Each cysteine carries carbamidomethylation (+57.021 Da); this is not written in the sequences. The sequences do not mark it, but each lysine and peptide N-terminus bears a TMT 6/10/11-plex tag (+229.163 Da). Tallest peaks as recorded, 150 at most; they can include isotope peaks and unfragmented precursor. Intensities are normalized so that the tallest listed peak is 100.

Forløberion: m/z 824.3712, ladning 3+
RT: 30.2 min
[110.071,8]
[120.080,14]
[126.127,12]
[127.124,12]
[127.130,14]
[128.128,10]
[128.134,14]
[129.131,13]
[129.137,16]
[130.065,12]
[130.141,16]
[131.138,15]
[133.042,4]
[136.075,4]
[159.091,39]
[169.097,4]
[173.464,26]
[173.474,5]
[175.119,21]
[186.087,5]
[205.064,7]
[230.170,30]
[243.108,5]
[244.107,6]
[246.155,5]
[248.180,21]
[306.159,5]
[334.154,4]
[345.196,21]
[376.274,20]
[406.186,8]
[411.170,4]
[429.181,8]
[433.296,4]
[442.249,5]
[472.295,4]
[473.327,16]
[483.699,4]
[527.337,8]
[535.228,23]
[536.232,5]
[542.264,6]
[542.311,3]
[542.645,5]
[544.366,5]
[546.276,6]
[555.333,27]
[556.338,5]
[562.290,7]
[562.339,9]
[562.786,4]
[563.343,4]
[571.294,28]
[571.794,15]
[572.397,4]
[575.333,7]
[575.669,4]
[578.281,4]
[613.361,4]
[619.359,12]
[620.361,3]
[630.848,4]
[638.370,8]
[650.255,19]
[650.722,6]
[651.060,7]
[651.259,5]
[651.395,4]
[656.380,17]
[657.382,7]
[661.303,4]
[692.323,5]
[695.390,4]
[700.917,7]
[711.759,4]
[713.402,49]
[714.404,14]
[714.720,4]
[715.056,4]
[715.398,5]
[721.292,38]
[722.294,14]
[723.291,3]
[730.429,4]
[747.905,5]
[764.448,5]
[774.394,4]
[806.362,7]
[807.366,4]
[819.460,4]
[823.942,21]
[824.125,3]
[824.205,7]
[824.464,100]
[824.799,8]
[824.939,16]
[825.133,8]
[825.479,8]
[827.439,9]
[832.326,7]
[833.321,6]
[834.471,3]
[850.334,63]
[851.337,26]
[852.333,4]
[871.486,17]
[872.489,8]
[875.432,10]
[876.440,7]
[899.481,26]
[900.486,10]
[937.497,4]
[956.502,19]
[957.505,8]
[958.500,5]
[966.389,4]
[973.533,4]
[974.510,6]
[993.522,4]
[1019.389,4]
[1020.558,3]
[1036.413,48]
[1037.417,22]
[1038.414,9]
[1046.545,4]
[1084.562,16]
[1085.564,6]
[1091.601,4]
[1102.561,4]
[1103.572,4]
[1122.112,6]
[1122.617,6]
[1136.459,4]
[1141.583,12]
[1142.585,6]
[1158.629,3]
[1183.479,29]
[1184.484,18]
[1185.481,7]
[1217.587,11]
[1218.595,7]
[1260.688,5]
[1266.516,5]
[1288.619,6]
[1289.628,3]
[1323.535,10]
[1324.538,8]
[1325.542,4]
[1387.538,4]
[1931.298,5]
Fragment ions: 120.08 Imm-F, 126.13 reporter ion, 127.12 reporter ion, 127.13 reporter ion, 128.13 reporter ion, 128.13 reporter ion, 129.13 reporter ion, 129.14 reporter ion, 130.14 reporter ion, 131.14 reporter ion, 133.04 Imm-C(cam), 159.09 Imm-W, 175.12 y1, 186.09 internal GQ, 205.06 internal GM[Oxidation], 230.17 tag ion, 243.11 internal GQG, 244.11 internal GW, 246.16 y2, 306.16 internal FW-CO, 334.15 internal FW, 345.20 b1, 406.19 y3, 442.25 b2, 527.34 a3, 535.23 y4, 536.23 y4 iso1, 555.33 b3, 556.34 b3 iso1, 638.37 b4-H2O, 650.26 y5, 651.26 y5 iso1, 656.38 b4, 657.38 b4 iso1, 695.39 b5-H2O, 713.40 b5, 714.40 b5 iso1, 721.29 y6, 722.29 y6 iso1, 723.29 y6 iso2, 832.33 y7-H2O, 850.33 y7, 851.34 y7 iso1, 852.33 y7 iso2, 871.49 a6, 872.49 a6 iso1, 899.48 b6, 900.49 b6 iso1, 956.50 b7, 957.51 b7 iso1, 958.50 b7 iso2, 1019.39 y8-NH3, 1036.41 y8, 1037.42 y8 iso1, 1038.41 y8 iso2, 1084.56 b8, 1085.56 b8 iso1, 1141.58 b9, 1142.59 b9 iso1, 1183.48 y9, 1184.48 y9 iso1, 1185.48 y9 iso2, 1266.52 y10-CH4SO, 1288.62 b10, 1289.63 b10 iso1, 1323.54 y11-CH4SO, 1324.54 y11-CH4SO iso1, 1325.54 y11-CH4SO iso2, 1387.54 y11
Candidate: DPITGWGQGM[Oxidation]FWEADECAR (prob. 99%)
Mass error: +1.3 ppm
Intensity explained: 60%
Bonds covered: 18 of 18
Precursor neutral mass: 2470.092 Da

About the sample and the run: The sample was obtained from Thermochaetoides thermophila. The sample: strain: CGMCC 3.17990; material: mycelium; medium: CCM medium; time: 3 days growth; temperature: 30, 50 and 55 °C mixed in one TMT set; fraction: 14. The digesting enzyme was trypsin. Acquisition: HCD on Q Exactive Plus.